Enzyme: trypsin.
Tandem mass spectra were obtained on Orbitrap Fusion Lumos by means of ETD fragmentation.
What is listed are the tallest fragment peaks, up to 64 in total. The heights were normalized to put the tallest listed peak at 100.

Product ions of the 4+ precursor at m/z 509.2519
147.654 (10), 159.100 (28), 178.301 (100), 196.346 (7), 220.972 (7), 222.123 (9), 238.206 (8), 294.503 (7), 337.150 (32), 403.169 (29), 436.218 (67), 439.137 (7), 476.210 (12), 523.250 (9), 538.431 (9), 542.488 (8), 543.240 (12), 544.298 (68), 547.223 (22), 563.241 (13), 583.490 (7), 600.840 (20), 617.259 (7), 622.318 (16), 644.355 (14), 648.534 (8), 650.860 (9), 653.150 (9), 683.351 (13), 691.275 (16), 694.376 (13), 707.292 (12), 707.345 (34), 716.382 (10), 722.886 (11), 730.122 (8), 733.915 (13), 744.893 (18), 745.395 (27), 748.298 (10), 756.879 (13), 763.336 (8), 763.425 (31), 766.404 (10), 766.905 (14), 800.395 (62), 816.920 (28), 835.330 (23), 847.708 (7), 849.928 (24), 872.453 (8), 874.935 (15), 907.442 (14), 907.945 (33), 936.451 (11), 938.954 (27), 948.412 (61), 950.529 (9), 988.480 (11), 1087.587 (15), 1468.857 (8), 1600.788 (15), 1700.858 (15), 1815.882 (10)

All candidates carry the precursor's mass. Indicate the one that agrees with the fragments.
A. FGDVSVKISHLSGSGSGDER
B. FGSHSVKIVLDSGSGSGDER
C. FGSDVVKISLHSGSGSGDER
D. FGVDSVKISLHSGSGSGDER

Answer A: FGDVSVKISHLSGSGSGDER. c and z ions matched to peaks: 27 for A, 14 for B, 20 for C and 22 for D.

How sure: 99%
Interpreted peaks: 544.298 is c10++; 436.218 is c4; 800.395 is z16++; 948.412 is z10; 707.345 is z14++; 337.150 is c3; 403.169 is z3; 159.100 is z1; 816.920 is c17++; 745.395 is c15++ iso1; 938.954 is c19++; 849.928 is z17++; 835.330 is z9; 547.223 is z5; 600.840 is c11++; 744.893 is c15++; 691.275 is z7; 622.318 is c6; 1087.587 is c10; 1600.788 is z16+H; 644.355 is c12++; 907.442 is z18++; 563.241 is y5; 756.879 is z15++; 476.210 is y4; 707.292 is y7; 543.240 is z11++; 716.382 is c14++; 748.298 is z8; 950.529 is c9; 222.123 is c2; 523.250 is c5